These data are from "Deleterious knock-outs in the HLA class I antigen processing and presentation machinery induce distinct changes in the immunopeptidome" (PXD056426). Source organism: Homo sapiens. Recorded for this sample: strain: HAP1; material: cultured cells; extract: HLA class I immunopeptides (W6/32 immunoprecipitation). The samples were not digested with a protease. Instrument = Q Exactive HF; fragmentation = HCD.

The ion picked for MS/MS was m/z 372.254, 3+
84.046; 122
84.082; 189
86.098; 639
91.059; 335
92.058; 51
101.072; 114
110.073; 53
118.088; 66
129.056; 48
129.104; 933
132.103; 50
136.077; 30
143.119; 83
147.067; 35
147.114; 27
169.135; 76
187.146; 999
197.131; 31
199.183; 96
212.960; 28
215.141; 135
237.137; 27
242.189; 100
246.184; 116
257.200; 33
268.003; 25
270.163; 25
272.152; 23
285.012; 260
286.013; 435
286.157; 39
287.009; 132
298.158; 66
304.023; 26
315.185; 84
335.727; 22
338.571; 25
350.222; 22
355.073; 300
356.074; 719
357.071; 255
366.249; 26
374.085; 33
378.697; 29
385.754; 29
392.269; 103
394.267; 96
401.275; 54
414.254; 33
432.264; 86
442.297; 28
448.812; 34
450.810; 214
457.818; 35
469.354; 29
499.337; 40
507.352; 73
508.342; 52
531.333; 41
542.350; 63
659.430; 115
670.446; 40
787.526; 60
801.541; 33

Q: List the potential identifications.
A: TLLKKVWKV (confidence 99%)

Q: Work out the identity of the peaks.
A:
y1 +V 118.088
y2 +K 246.184
y3 +W 432.264
y4 +V 531.333
y5 +K 659.430
y6 +K 787.526
y6^2+ 394.267
y7^2+ +L 450.810
y8^2+ +L 507.352
y8^3+ 338.571
b2 +TL 215.141
b8^2+ 499.337
y3-18 414.254
y6-17^2+ 385.754
y7-17^2+ 442.297
b2-18 197.131
a2 187.146
precursor-18^3+ 366.249
int LKKV 469.354
int KKVW 542.350
immonium K-17 84.082
immonium L/I 86.098